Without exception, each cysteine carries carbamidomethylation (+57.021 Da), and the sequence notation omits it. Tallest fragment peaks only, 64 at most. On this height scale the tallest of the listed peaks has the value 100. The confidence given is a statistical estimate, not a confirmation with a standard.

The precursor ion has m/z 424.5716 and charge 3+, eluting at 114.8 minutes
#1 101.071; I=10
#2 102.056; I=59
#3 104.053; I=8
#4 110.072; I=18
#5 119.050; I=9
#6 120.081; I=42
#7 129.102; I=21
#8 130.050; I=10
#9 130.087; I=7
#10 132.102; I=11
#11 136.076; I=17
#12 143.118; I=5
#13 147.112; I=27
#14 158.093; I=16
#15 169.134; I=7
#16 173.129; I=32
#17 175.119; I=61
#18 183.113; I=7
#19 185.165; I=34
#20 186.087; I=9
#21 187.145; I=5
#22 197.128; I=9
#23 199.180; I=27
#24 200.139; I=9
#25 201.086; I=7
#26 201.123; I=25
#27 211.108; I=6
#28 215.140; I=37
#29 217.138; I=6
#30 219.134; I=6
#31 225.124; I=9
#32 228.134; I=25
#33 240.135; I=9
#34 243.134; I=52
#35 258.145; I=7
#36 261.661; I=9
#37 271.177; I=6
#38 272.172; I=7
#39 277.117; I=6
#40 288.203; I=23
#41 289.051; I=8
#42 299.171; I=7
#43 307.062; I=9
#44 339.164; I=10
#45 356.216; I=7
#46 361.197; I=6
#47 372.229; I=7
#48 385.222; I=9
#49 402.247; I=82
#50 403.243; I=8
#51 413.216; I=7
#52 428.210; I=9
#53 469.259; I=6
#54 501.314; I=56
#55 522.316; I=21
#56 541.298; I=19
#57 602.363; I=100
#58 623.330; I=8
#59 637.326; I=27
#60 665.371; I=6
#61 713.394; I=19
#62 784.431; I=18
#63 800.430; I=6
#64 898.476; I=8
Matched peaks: 175.119 [y(1) +R], 288.203 [y(2) +L], 402.247 [y(3) +N], 501.314 [y(4) +V], 602.363 [y(5) +T], 243.134 [b(2) +IE], 356.216 [b(3) +L], 541.298 [b(5) +NA], 158.093 [y(1)-NH3], 271.177 [y(2)-NH3], 385.222 [y(3)-NH3], 713.394 [y(6)-H2O], 784.431 [y(7)-H2O], 898.476 [y(8)-H2O], 225.124 [b(2)-H2O], 215.140 [a(2)], 173.129 [int TV-CO], 183.113 [int TV-H2O], 186.087 [int NA], 200.139 [int LN-CO], 201.086 [int AE], 201.123 [int TV], 228.134 [int LN], 299.171 [int LNA], 102.056 [imm(E)]
Candidate sequences: {"IELNAETVNLR": 0.99}
Mods: none | Explained intensity: 60% | Protein: Beta/gamma crystallin domain-containing protein 1 (CRYBG1, Q9Y4K1) | Position in protein: 1925-1935 | Precursor neutral mass: 1270.693 Da | Order not shown by the fragments: I1-E2, N4-A5

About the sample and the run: Derived from Homo sapiens. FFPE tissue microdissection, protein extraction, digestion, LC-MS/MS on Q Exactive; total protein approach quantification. Sample details: material: colorectal tissue, microdissected cells (FFPE); clinical group: adenoma. Proteolytic enzyme: trypsin. The technique used to fragment the peptides was HCD.